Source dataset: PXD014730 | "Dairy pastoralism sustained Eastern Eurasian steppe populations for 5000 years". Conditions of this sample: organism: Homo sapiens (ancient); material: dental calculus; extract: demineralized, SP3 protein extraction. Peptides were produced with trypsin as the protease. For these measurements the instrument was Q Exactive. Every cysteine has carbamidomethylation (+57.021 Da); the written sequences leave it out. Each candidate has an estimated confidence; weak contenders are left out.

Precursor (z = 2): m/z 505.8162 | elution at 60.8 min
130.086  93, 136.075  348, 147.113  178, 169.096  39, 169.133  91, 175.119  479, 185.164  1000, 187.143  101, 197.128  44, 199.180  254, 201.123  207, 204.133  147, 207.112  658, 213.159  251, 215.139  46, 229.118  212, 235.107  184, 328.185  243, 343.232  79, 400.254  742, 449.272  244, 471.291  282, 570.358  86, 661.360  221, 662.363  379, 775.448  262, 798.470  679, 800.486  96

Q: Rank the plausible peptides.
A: VIDLVAPVGK
Estimated confidence: 99%

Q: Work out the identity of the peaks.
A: y1-17 (130.086), y1 (147.113), internal-AP (169.096), internal-PV-28 (169.133), a2 (185.164), internal-PV (197.128), internal-ID-28 (201.123), y2 (204.133), b2 (213.159), internal-ID (229.118), b3 (328.185), y4 (400.254), y5 (471.291), y6 (570.358), y8 (798.470)

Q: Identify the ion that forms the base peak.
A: m/z 185.164 is a2: the first 2 residues (VI), charge 1+, minus CO.